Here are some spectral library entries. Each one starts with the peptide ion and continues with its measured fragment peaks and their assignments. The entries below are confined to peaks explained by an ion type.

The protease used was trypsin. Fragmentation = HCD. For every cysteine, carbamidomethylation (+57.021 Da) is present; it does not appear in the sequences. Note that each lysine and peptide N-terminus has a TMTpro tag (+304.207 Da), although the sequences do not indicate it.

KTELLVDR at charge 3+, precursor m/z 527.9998
```
(112.0873, 8.1) [imm. R-NH3];
(158.0925, 10.4) [y1-NH3];
(175.1191, 100.0) [y1];
(273.1198, 7.6) [y2-NH3];
(290.1459, 5.0) [y2];
(305.2147, 10.1) [intact tag];
(484.3076, 18.4) [b3^2];
(502.2993, 5.5) [y4];
(540.8493, 17.4) [b4^2];
(597.3917, 14.8) [b5^2];
(615.3826, 15.6) [y5];
(704.4377, 8.4) [b7^2];
(744.4236, 4.6) [y6];
(845.4724, 10.2) [y7]
```
P(correct): 99%

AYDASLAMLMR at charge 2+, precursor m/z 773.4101
```
(104.0527, 7.1) [imm. M];
(175.1191, 45.3) [y1];
(289.1329, 11.2) [y2-NH3];
(305.2146, 22.8) [intact tag];
(348.2567, 10.8) [a1];
(376.2519, 24.9) [b1];
(621.3241, 7.0) [y5];
(654.3422, 21.8) [b3];
(725.3788, 8.2) [b4];
(794.4017, 15.9) [b5-H2O];
(812.4110, 20.2) [b5];
(821.4412, 9.9) [y7];
(892.4746, 100.0) [y8];
(925.4962, 11.8) [b6];
(996.5331, 24.1) [b7];
(1007.5027, 11.3) [y9];
(1127.5713, 11.9) [b8];
(1170.5648, 21.1) [y10]
```
P(correct): 99%